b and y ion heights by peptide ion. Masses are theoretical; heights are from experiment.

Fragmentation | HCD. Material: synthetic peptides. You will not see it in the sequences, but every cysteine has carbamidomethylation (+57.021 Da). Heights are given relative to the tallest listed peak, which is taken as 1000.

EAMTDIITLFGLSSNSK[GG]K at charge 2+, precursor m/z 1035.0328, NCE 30
147.11 = 40 y1
201.09 = 130 b2
332.13 = 110 b3
389.25 = 80 y2
476.28 = 120 y3
548.20 = 350 b5
590.33 = 210 y4
661.29 = 370 b6
677.36 = 160 y5
764.39 = 440 y6
774.37 = 130 b7
875.42 = 130 b8
877.47 = 170 y7
934.50 = 890 y8
988.50 = 90 b9
1081.56 = 1000 y9
1135.57 = 60 b10
1194.65 = 340 y10
1295.70 = 820 y11
1408.78 = 410 y12
1636.89 = 60 y14

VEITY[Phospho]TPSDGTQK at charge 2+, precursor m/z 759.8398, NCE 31
147.11 = 30 y1
229.12 = 1000 b2
275.17 = 20 y2
342.20 = 110 b3
376.22 = 30 y3
433.24 = 260 y4
443.25 = 80 b4
548.27 = 90 y5
589.24 = 220 y10(2+)
635.30 = 60 y6
645.78 = 200 y11(2+)
686.28 = 20 b5
732.35 = 870 y7
833.40 = 520 y8
1076.43 = 490 y9
1177.48 = 670 y10
1290.56 = 230 y11

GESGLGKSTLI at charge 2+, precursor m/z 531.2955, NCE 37
132.10 = 780 y1
187.07 = 1000 b2
245.19 = 240 y2
274.10 = 140 b3
315.17 = 130 b7(2+)
331.12 = 90 b4
433.27 = 20 y4
444.21 = 70 b5
501.23 = 30 b6
561.36 = 110 y5
618.38 = 440 y6
716.36 = 70 b8
731.47 = 90 y7
788.49 = 100 y8
817.41 = 190 b9
875.52 = 150 y9
930.49 = 60 b10

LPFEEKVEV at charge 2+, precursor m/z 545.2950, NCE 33
118.09 = 100 y1
211.14 = 180 b2
247.13 = 50 y2
346.20 = 10 y3
358.21 = 20 b3
440.23 = 20 y7(2+)
474.29 = 110 y4
486.76 = 10 b8(2+)
487.26 = 50 b4
488.75 = 1000 y8(2+)
603.33 = 130 y5
616.30 = 80 b5
732.38 = 270 y6
744.39 = 60 b6
843.46 = 60 b7
879.45 = 380 y7
972.50 = 30 b8
976.50 = 110 y8

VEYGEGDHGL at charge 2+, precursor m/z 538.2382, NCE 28
229.12 = 640 b2
326.18 = 100 y3
392.18 = 30 b3
424.18 = 130 y8(2+)
441.21 = 20 y4
498.23 = 150 y5
627.27 = 80 y6
684.29 = 420 y7
847.36 = 1000 y8
976.40 = 160 y9

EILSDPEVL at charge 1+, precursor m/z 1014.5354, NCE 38
132.10 = 130 y1
231.17 = 280 y2
243.13 = 1000 b2
356.22 = 110 b3
360.21 = 40 y3
443.25 = 40 b4
457.27 = 320 y4
558.28 = 20 b5
655.33 = 20 b6
784.37 = 10 b7

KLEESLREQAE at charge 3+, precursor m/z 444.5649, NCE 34
148.06 = 1000 y1
219.10 = 115 y2
242.19 = 126 b2
371.23 = 57 b3
428.75 = 46 b7(2+)
493.27 = 184 b8(2+)
500.27 = 46 b4
557.30 = 437 b9(2+)
587.30 = 57 b5
592.82 = 115 b10(2+)
632.30 = 34 y5
745.38 = 11 y6

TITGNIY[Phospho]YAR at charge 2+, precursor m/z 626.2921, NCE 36
175.12 = 150 y1
215.14 = 280 b2
246.16 = 60 y2
316.19 = 30 b3
383.17 = 30 y5(2+)
409.22 = 130 y3
652.25 = 460 y4
765.33 = 240 y5
879.38 = 160 y6
936.40 = 450 y7
1037.45 = 1000 y8

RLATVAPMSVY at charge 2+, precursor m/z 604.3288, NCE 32
182.08 = 140 y1
281.15 = 70 y2
306.70 = 60 b6(2+)
355.22 = 90 b7(2+)
442.28 = 20 b4
464.26 = 20 b9(2+)
541.35 = 130 b5
596.27 = 40 y5
612.38 = 1000 b6
840.48 = 150 b8
927.51 = 300 b9
1026.58 = 80 b10

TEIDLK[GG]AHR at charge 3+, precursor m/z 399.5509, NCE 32
175.12 = 520 y1
192.11 = 20 y3(2+)
231.10 = 450 b2
312.18 = 380 y2
313.18 = 170 y4(2+)
369.72 = 350 y5(2+)
383.21 = 1000 y3
427.24 = 310 y6(2+)
459.21 = 30 b4
483.78 = 200 y7(2+)
548.30 = 40 y8(2+)
625.35 = 620 y4
738.44 = 400 y5
853.46 = 810 y6